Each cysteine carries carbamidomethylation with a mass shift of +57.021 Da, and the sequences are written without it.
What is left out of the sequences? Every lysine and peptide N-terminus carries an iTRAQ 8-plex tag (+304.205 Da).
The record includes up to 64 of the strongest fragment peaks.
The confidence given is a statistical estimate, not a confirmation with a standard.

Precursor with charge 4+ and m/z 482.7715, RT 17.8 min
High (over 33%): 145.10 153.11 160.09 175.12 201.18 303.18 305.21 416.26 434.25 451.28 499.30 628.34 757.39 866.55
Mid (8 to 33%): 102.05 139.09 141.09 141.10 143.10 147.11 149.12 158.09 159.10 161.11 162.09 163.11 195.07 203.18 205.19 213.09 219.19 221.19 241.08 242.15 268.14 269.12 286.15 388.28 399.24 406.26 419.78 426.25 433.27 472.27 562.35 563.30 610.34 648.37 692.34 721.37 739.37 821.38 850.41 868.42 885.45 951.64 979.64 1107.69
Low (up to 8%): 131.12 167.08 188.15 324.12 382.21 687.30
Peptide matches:
* EKLQEEM[+15.9949]LQR - secure
PTMs: oxidation on M7
Calculated monoisotopic mass: 1927.0658 Da
Intensity explained: 41%
Backbone bonds with an ion: 9 of 9
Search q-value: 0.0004
Protein match: Vimentin (Vim, P20152)
Residues: 187-196
Protein's organism: Mus musculus
Precursor neutral mass: 1927.057 Da
Order not fixed by the main ion series: none
Peak assignments: 102.05 [imm. E]; 158.09 [y1-NH3]; 175.12 [y1]; 286.15 [y2-NH3]; 303.18 [y2]; 305.21 [tag ion]; 399.24 [y3-NH3]; 406.26 [a1]; 416.26 [y3]; 434.25 [b1]; 563.30 [y4]; 692.34 [y5]; 757.39 [y6-CH4SO]; 821.38 [y6]; 866.55 [b2]; 885.45 [y7-CH4SO]; 951.64 [a3]; 979.64 [b3]; 1107.69 [b4]

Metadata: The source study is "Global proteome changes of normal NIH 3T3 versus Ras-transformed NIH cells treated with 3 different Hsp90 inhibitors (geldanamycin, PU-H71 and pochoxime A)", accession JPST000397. Sampled organism(s): Mus musculus. Conditions of this sample: material: cultured fibroblast cells; time: 24 h treatment; medium: DMEM with 10% fetal bovine serum; mixed in run: normal NIH-3T3 and Ras-transformed NIH-3T3 cells treated with vehicle (DMSO), geldanamycin, PU-H71 or pochoxime A. Cleaved with trypsin. Instrument used: TripleTOF 5600.